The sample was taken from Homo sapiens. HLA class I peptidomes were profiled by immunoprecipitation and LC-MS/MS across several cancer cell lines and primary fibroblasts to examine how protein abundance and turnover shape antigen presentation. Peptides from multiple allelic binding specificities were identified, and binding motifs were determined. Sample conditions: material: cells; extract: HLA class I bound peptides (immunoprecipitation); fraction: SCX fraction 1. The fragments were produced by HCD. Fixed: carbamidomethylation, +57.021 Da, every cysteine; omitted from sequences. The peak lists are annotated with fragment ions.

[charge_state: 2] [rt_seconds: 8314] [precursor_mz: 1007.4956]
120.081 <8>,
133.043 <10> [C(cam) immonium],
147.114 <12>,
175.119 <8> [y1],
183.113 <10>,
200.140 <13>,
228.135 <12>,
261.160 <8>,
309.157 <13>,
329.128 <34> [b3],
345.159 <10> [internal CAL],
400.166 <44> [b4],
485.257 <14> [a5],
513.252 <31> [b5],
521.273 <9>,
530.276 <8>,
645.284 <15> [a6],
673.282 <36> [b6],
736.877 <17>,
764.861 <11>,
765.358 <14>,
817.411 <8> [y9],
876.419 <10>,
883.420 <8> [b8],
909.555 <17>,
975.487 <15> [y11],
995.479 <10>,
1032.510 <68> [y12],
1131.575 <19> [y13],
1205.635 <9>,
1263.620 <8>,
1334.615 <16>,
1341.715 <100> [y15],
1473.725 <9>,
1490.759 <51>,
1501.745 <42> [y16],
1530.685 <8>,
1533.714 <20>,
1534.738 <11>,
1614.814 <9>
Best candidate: PACALCPLVGGTSTGGPATAR
ID confidence: highly likely, 90%
Chemical formula: C83H140N26O28S2
Calculated mass: 2012.9772 Da
Error: -0.3 ppm
Share of listed intensity explained: 60%
Source protein: E3 ubiquitin-protein ligase TRIM56 (TRIM56, Q9BRZ2)
Protein's organism: Homo sapiens
Precursor neutral mass: 2012.977 Da